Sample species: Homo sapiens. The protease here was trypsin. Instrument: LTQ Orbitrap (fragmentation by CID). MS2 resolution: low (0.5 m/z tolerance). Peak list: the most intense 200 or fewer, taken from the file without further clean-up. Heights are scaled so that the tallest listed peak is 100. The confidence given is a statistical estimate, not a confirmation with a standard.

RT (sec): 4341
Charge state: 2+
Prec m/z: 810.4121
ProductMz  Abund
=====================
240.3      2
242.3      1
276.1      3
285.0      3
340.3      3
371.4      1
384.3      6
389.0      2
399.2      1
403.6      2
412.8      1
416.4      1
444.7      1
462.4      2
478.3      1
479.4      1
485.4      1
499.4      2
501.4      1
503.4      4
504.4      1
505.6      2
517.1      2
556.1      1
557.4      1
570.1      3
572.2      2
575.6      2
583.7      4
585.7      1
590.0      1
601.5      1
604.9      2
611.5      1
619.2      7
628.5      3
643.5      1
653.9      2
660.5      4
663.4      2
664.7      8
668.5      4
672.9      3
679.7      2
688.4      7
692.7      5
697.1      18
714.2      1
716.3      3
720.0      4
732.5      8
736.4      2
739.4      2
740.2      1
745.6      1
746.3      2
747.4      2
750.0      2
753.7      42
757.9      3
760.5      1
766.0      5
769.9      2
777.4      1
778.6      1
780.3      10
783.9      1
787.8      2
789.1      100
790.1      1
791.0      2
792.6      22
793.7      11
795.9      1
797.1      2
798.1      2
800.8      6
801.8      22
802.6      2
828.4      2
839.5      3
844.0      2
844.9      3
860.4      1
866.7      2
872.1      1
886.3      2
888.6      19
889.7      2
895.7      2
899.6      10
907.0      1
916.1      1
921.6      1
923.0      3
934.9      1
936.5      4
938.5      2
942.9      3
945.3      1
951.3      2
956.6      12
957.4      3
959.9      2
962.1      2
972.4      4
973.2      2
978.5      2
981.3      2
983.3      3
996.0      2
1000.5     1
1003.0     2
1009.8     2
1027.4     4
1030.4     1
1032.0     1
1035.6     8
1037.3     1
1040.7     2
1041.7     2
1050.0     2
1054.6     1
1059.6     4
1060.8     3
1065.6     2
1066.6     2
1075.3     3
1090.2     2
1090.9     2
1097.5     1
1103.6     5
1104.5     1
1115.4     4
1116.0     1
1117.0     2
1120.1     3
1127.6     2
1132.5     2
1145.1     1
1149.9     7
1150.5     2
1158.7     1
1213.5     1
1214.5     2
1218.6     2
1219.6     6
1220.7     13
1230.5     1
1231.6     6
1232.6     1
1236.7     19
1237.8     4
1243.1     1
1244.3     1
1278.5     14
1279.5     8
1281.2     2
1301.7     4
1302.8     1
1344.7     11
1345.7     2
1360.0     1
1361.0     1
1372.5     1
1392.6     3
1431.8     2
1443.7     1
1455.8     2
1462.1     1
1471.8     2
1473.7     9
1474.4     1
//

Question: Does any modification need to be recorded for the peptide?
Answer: Yes. Mods: carbamylation on the N-terminus.

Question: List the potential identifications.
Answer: {"(carb)-ALGVSNFSHFQIEK": "90%"}

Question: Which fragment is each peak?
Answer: y2 (276.1) | b4 (384.3) | y4-H2O (499.4) | y11^2 (668.5) | y12^2 (697.1) | b7 (732.5) | y13^2 (753.7) | p-H2O^2 (801.8) | y7 (888.6) | y7 M+1 (889.7) | b9 (956.6) | b9 M+1 (957.4) | y8 (1035.6) | b10 (1103.6) | b10 M+1 (1104.5) | y10-NH3 (1219.6) | b11 (1231.6) | b11 M+1 (1232.6) | y10 (1236.7) | y10 M+1 (1237.8) | b12 (1344.7) | b12 M+1 (1345.7) | b13 (1473.7)

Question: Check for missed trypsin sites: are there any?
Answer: None.

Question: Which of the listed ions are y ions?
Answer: y2, y7, y8, y10, y11, y12 and y13.